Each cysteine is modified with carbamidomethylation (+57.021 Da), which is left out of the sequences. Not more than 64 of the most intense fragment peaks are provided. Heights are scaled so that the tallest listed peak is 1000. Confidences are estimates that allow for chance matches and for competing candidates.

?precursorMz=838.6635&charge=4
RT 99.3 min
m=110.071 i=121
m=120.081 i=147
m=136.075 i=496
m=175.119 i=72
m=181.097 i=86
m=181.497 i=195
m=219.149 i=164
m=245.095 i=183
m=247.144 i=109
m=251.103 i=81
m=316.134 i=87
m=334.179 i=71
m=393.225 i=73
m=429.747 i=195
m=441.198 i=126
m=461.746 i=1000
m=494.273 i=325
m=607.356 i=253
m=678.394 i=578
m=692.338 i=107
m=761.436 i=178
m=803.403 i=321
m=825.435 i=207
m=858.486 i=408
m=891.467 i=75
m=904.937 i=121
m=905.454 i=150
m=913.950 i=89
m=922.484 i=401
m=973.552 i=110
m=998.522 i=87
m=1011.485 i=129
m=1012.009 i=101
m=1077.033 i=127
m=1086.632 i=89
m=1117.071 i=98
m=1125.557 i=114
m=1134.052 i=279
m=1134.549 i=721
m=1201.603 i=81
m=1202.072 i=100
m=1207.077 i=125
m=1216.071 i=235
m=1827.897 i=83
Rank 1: VFSYDDKFSLSLVHSTPVEDYPM(ox)ALTAFR - 0.90
Formula: C154H227N35O47S; Mass error: +2.4 ppm; Cleavages seen: 12 of 28; Protein: Splicing factor 3b, subunit 3, putative (TGME49_230960, A0A125YIG4); Species: Toxoplasma gondii; Observed mass: 3350.625 Da
Ions assigned: immonium H at 110.07, immonium F at 120.08, immonium Y at 136.08, y1 at 175.12, a2 at 219.15, PM(ox) internal at 245.10, b2 at 247.14, SY internal at 251.10, PM(ox)A internal at 316.13, b3 at 334.18, y3 at 393.23, y8-CH4SO 2+ at 429.75, PVED internal at 441.20, y8 2+ at 461.75, y4 at 494.27, y5 at 607.36, y6 at 678.39, y7-CH4SO at 761.44, y7 at 825.44, y8-CH4SO at 858.49, b16-H2O 2+ at 904.94, y8-NH3 at 905.45, b16 2+ at 913.95, y8 at 922.48, b18 2+ at 1012.01, b20 2+ at 1134.05, b20 2+ isotope at 1134.55, b21-NH3 2+ at 1207.08

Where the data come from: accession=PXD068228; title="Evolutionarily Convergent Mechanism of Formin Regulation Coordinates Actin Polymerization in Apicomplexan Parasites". Taxon: Toxoplasma gondii ME49. Cleavage enzyme: trypsin. Instrument | Orbitrap Eclipse.